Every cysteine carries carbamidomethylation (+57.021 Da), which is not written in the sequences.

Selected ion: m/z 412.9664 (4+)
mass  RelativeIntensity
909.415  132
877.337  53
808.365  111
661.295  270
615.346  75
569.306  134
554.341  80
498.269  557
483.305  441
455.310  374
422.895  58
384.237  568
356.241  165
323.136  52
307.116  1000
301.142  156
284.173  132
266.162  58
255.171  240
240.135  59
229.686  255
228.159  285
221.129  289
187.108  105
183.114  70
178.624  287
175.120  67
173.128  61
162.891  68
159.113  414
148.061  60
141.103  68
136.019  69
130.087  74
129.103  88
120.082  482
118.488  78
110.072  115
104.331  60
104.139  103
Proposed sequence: VRGAVASVTFDDFHK
Probability correct: 99%
Other candidates: none found
Modifications: none; Formula: C74H113N21O22; Calculated mass: 1647.8369 Da; Mass error: -0.2 ppm; Bonds covered: 7 of 14; Source protein: Major vault protein (Mvp, Q9EQK5); Protein positions: 579-593; Taxon: Mus musculus; Residues the ladder does not order: V1-A4, S7-V8, D11-F13, H14-K15
Fragment assignments: 284.173 = y2 +HK | 661.295 = y5 +DDF | 808.365 = y6 +F | 909.415 = y7 +T | 384.237 = b4 | 483.305 = b5 +V | 554.341 = b6 +A | 129.103 = y1-H2O | 130.087 = y1-NH3 | 266.162 = y2-H2O | 356.241 = a4 | 455.310 = a5 | 110.072 = imm(H) | 120.082 = imm(F)

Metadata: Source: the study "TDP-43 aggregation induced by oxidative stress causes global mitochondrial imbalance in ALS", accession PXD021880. In terms of species, the sample is from Mus musculus. Peptides were generated by digestion with trypsin. Acquisition was done on Q Exactive HF. Fragment peaks have been charge-reduced to 1+ wherever their charge could be determined.